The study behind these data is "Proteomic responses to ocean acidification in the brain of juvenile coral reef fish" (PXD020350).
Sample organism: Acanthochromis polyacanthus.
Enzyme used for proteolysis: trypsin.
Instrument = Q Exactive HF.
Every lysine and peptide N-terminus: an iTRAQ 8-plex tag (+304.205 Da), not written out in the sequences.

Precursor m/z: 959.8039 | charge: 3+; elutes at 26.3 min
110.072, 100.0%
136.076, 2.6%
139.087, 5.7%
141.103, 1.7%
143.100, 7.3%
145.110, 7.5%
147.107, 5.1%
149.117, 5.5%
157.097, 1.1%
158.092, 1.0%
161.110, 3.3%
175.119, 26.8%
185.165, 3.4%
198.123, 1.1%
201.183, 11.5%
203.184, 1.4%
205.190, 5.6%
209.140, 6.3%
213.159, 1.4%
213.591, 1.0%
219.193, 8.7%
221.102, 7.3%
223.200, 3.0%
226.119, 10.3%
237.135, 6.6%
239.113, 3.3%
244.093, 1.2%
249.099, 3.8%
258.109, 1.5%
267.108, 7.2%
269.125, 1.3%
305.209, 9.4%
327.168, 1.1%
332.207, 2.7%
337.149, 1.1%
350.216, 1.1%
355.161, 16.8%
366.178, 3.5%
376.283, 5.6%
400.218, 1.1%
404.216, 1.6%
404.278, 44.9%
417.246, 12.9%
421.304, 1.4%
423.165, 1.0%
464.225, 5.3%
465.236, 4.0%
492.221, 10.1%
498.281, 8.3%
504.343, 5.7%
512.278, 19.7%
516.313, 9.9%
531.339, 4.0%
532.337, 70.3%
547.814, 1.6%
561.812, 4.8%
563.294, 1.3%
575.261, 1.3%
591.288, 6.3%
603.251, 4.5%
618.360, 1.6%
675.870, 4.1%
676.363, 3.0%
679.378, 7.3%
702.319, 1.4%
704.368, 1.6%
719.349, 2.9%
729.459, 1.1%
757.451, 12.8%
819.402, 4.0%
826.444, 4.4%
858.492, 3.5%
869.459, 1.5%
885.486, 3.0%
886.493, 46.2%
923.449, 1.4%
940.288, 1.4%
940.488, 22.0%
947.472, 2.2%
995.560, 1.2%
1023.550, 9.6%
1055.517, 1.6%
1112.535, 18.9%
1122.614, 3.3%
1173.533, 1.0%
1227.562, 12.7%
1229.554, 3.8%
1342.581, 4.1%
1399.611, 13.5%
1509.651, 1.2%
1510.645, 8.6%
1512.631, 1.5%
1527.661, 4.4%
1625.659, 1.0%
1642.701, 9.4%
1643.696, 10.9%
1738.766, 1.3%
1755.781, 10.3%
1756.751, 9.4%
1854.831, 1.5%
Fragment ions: 110.072 = Imm-H; 136.076 = Imm-Y; 158.092 = y1-NH3; 175.119 = y1; 185.165 = VI-CO internal; 198.123 = QP-CO internal; 209.140 = HV-CO internal; 213.159 = VI internal; 226.119 = QP internal; 237.135 = HV internal; 239.113 = EH-CO internal; 244.093 = DQ internal; 249.099 = EH-H2O internal; 258.109 = QE internal; 267.108 = EH internal; 337.149 = PQE-H2O internal; 350.216 = HVI internal; 355.161 = PQE internal; 366.178 = EHV internal; 376.283 = a1; 400.218 = y3-NH3; 404.278 = b1; 417.246 = y3; 492.221 = PQEH internal; 504.343 = a2; 512.278 = b6^2; 516.313 = y4; 532.337 = b2; 561.812 = b7^2; 591.288 = PQEHV internal; 618.360 = b8^2; 675.870 = b9^2; 679.378 = y5; 704.368 = PQEHVI internal; 729.459 = a4; 757.451 = b4; 826.444 = y6; 858.492 = a5; 869.459 = b5-NH3; 886.493 = b5; 923.449 = y7-NH3; 940.488 = y7; 995.560 = a6; 1023.550 = b6; 1055.517 = y8; 1112.535 = y9; 1122.614 = b7; 1173.533 = y20^2; 1227.562 = y10; 1342.581 = y11; 1399.611 = y12; 1509.651 = y13-H2O; 1510.645 = y13-NH3; 1527.661 = y13; 1625.659 = y14-NH3; 1642.701 = y14; 1643.696 = y14 iso1; 1738.766 = y15-NH3; 1755.781 = y15; 1854.831 = y16
ID: VQPQEHVIDQGDDGDNFYVIER
Match confidence: confident, 99%
Modified residues: only the fixed ones
Monoisotopic mass: 2876.3884 Da
Precursor error: +0.5 ppm
Explained intensity: 80%
Stretches of unproven order: P3-Q4, I20-E21